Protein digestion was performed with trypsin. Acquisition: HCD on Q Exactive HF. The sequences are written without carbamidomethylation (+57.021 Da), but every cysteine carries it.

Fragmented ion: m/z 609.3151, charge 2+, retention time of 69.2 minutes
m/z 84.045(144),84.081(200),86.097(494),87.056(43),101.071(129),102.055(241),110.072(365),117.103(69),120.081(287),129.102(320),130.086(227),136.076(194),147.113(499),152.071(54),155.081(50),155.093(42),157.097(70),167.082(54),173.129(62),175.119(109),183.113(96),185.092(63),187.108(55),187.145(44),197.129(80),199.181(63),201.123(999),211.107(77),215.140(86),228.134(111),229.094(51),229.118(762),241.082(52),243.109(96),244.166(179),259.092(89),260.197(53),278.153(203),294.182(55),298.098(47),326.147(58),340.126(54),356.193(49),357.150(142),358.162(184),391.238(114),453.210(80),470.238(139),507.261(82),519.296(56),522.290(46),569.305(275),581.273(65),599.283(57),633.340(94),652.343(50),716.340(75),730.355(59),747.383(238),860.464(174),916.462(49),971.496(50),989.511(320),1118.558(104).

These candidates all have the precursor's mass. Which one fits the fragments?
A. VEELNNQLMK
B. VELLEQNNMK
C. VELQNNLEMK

Final answer: A, VEELNNQLMK. For the b and y ions, the match counts are 11 for A, 5 for B and 5 for C.

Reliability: near certain
Ions assigned: 201.12 a2 | 229.12 b2 | 147.11 y1 | 86.10 imm L/I | 989.51 y8 | 129.10 y1-H2O | 102.06 imm E | 747.38 y6 | 130.09 y1-NH3 | 278.15 y2 | 84.08 imm K-NH3 | 358.16 b3 | 860.46 y7 | 84.05 imm E-H2O | 357.15 internal NNQ | 470.24 internal LNNQ | 101.07 imm Q | 391.24 y3 | 228.13 internal LN | 1118.56 y9 | 243.11 internal NQ | 633.34 y5 | 259.09 internal EE | 211.11 b2-H2O | 730.36 y6-NH3 | 519.30 y4 | 241.08 internal EE-H2O | 229.09 internal NN | 971.50 y8-H2O | 356.19 internal NQL | 87.06 imm N